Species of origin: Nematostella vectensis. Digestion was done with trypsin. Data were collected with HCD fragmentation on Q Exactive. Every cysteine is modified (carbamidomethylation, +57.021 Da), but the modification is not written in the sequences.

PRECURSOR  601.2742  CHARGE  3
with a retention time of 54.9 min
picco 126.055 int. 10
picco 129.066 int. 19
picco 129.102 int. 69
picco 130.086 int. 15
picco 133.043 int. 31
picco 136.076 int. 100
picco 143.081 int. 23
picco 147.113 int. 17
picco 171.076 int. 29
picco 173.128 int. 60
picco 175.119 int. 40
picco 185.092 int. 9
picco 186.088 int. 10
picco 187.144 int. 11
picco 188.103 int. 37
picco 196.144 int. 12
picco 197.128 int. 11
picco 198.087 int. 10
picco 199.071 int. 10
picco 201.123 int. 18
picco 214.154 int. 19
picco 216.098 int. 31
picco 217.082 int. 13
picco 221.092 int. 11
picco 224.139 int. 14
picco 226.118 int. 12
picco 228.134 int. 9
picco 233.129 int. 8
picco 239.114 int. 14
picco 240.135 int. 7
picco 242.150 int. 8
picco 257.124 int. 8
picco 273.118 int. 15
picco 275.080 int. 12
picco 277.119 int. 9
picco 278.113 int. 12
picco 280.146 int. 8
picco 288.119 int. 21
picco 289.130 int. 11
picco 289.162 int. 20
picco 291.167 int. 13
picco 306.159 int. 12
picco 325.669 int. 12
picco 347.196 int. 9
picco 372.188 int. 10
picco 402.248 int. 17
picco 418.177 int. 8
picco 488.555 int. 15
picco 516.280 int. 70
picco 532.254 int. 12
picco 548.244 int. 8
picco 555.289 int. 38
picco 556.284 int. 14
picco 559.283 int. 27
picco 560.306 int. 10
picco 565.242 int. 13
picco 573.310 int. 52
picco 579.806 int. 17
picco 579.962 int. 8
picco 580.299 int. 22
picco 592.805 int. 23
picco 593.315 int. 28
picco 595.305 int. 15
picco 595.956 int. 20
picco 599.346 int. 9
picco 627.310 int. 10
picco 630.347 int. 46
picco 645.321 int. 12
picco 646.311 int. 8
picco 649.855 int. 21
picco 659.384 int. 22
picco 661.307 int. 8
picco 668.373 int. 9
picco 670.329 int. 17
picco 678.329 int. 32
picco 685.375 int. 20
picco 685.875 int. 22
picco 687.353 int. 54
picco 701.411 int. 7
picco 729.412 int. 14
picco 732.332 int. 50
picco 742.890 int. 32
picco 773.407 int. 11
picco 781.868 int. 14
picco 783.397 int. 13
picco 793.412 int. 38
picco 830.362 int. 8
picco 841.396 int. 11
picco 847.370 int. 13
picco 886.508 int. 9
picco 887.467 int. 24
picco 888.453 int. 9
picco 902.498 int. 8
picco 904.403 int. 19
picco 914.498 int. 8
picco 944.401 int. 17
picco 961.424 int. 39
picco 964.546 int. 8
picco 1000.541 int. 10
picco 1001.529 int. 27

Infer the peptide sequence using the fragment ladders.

The precursor ion (m/z 601.2742, charge 3+) has a neutral mass of 1800.801 Da.

y ions read from the C-terminal end; the starting point is water plus a proton (19.018):
y1 175.119: +156.101 = R
y2 289.162: +114.043 = N
y3 402.248: +113.086 = L/I
y4 516.280: +114.032 = N
y5 573.310: +57.030 = G
y6 687.353: +114.043 = N
y7 847.370: +160.017 = C(+57.02)
y8 904.403: +57.033 = G
y9 961.424: +57.021 = G
Subtracting the last y ion from MH+: 840.38 = a gap of unknown composition

b-ion series, N-terminus onward, starting at 1.007 (a proton):
b2 289.130: +288.123 = a gap that fits C(+57.02) + K (order open)
b3 418.177: +129.047 = E
b4 565.242: +147.065 = F
b5 678.329: +113.087 = L/I
b6 841.396: +163.067 = Y

These singly charged ions give only part of the sequence: [288.123]EFLYGGCNGNLNR. L = Leu or Ile.

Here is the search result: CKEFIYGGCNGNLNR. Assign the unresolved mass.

Gap 288.123 -> C[+57.0215]K (288.126)
Peptide mass: 1800.804 Da (calculated).

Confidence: 0.98
Annotation: 136.08 Imm-Y; 516.28 y4; 687.35 y6; 573.31 y5; 175.12 y1; 961.42 y9; 678.33 b5; 133.04 a1; 289.16 y2; 904.40 y8; 402.25 y3; 670.33 y6-NH3; 944.40 y9-NH3; 556.28 y5-NH3; 565.24 b4; 847.37 y7; 275.08 GGC internal; 278.11 YGG internal; 289.13 b2; 841.40 b6; 418.18 b3; 661.31 b5-NH3; 830.36 y7-NH3